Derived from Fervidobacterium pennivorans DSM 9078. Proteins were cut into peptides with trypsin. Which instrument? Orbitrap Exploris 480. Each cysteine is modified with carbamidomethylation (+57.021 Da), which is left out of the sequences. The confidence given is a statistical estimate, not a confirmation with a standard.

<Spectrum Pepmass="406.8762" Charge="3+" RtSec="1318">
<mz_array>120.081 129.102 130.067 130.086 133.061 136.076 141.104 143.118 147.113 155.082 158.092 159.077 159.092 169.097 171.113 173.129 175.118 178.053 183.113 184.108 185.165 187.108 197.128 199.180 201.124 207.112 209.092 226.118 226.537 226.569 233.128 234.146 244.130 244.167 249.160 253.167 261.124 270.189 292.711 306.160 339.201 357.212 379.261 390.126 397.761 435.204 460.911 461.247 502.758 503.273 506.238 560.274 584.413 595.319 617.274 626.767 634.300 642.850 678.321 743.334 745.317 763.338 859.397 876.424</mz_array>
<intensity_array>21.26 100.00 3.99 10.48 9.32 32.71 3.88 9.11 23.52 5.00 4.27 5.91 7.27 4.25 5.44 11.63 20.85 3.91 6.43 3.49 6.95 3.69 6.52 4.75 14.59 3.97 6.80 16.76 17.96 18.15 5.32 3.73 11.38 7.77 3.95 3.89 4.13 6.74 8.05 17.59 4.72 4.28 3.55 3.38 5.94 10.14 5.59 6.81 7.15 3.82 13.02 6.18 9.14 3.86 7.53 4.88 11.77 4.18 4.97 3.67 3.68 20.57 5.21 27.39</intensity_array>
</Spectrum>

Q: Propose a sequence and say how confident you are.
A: VDKLEQAEMR
ID confidence: 99%
Also possible: -

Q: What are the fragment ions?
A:
158.09 → y1-NH3
175.12 → y1
187.11 → a2
306.16 → y2
357.21 → internal-DKL
435.20 → y3
502.76 → y8^2+
506.24 → y4
560.27 → y9^2+
617.27 → y5-NH3
634.30 → y5
745.32 → y6-H2O
763.34 → y6
859.40 → y7-NH3
876.42 → y7

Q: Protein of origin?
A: Zn-dependent hydrolase, glyoxylase (Ferpe_0601, H9UB38), residues 152 to 161.

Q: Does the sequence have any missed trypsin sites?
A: No cut occurred after K3, so the count is 1.